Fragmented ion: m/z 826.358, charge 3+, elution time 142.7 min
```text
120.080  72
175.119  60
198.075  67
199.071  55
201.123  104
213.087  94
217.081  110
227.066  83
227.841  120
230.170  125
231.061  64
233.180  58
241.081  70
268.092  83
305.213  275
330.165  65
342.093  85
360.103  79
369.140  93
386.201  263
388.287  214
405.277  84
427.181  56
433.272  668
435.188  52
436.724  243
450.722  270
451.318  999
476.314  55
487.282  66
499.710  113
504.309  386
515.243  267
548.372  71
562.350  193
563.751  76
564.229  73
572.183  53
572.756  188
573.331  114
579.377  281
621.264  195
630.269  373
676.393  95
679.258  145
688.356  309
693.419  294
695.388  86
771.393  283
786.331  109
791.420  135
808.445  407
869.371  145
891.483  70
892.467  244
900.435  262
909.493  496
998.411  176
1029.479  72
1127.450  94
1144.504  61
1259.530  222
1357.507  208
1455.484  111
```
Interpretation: (+304.21)-QAS(+79.97)DT(+79.97)EEDDITDNQK(+304.21)
Match probability: 99%
Modifications: a TMTpro tag on the N-terminus, phosphorylation on S3, phosphorylation on T5 and a TMTpro tag on K15
Elemental formula: C82[13C]14H157N21[15N]4O46P2
Monoisotopic mass: 2476.0541 Da
Share of listed intensity explained: 58%
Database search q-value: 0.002
Protein's organism: Homo sapiens
Residues whose order the peaks leave open: S3-D4, T5-D9
Identified fragments:
m/z 451.318: y1
m/z 579.377: y2
m/z 693.419: y3
m/z 808.445: y4
m/z 909.493: y5
m/z 433.272: b1
m/z 504.309: b2
m/z 786.331: b4
m/z 1455.484: b9
m/z 562.350: y2-NH3
m/z 676.393: y3-NH3
m/z 791.420: y4-NH3
m/z 891.483: y5-H2O
m/z 892.467: y5-NH3
m/z 487.282: b2-NH3
m/z 573.331: b3-H3PO4
m/z 688.356: b4-H3PO4
m/z 869.371: b5-H3PO4
m/z 998.411: b6-H3PO4
m/z 1127.450: b7-H3PO4
m/z 1357.507: b9-H3PO4
m/z 405.277: a1
m/z 476.314: a2
m/z 199.071: int TD-H2O
m/z 217.081: int TD
m/z 231.061: int DD
m/z 330.165: int DIT
m/z 342.093: int EDD-H2O
m/z 360.103: int EDD
m/z 305.213: intact tag

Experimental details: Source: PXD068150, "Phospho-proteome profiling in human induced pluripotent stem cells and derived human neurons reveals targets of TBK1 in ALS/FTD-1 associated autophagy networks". The material is from Homo sapiens. Conditions of this sample: method: TMTpro 18-plex, Orbitrap HCD MS2. The protease used was trypsin. Precursors were fragmented using HCD.